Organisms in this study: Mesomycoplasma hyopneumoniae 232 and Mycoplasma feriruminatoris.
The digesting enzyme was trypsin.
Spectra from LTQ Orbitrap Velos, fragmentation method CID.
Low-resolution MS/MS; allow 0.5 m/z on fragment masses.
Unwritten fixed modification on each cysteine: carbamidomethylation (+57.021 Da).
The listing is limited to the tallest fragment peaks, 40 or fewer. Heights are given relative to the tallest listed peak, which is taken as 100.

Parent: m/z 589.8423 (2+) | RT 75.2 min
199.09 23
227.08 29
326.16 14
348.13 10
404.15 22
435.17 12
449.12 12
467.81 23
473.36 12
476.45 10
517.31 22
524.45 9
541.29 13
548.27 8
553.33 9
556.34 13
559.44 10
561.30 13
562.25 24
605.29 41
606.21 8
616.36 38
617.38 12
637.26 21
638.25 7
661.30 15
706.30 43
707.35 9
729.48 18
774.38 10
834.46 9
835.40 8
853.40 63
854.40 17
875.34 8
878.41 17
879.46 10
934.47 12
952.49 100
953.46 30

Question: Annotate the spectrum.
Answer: 348.13 is y4, 435.17 is y5, 548.27 is y6, 605.29 is y7, 706.30 is y8, 853.40 is y9, 952.49 is y10, 227.08 is b2, 326.16 is b3, 473.36 is b4, 934.47 is y10-18, 524.45 is y11-18^2+, 556.34 is b5-18, 199.09 is a2, 606.21 is y7 M+1, 707.35 is y8 M+1, 854.40 is y9 M+1, 953.46 is y10 M+1

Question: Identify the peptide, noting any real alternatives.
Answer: LIVFTGLSGSGK
Assignment confidence: very strong, 99%

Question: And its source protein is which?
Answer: UvrABC system protein A (uvrA, Q601B4, Mesomycoplasma hyopneumoniae), residues 33 to 44 (other genes whose proteins hold it: 1).

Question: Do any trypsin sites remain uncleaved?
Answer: Zero missed sites.

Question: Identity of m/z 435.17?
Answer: Ion y5 is the peak at m/z 435.17: the last 5 residues (SGSGK), charge 1+.

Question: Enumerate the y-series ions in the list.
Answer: y4, y5, y6, y7, y8, y9 and y10.